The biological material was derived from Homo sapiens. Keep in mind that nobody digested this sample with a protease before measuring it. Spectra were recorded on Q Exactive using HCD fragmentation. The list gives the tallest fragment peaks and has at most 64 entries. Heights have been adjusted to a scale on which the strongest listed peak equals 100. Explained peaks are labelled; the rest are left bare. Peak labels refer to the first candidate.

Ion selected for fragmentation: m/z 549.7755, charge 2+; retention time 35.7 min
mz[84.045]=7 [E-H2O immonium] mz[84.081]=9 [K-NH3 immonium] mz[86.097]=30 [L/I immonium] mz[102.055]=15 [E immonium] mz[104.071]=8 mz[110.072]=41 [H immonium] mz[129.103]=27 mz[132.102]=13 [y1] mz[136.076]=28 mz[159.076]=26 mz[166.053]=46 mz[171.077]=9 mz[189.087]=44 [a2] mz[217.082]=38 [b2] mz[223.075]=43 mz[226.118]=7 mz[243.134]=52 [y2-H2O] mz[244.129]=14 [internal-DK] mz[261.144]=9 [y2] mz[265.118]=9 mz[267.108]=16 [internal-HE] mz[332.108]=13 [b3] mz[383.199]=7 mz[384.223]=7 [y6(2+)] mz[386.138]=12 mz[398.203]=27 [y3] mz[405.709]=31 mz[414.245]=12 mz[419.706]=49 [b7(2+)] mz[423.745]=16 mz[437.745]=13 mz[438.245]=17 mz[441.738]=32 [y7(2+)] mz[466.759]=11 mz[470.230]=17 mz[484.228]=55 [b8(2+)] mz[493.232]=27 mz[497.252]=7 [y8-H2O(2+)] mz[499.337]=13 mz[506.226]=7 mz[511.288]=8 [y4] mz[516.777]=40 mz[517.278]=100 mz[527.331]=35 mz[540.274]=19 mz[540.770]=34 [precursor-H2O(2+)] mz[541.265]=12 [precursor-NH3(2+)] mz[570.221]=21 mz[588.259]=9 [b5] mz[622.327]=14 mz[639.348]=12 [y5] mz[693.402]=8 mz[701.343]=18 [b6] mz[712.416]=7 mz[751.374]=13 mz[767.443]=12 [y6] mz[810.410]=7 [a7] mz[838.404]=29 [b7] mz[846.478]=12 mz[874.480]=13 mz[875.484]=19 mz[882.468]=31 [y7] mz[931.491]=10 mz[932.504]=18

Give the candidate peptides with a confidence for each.
SEDKQLHEL
Confidence: very high
Likely also present: REKLPSYGM[Oxidation], 2+, precursor 548.78. Ions: 166.05: y1 | 223.08: y2 | 386.14: y3 | 414.25: b3 | 527.33: b4 | 570.22: y5 | 874.48: b7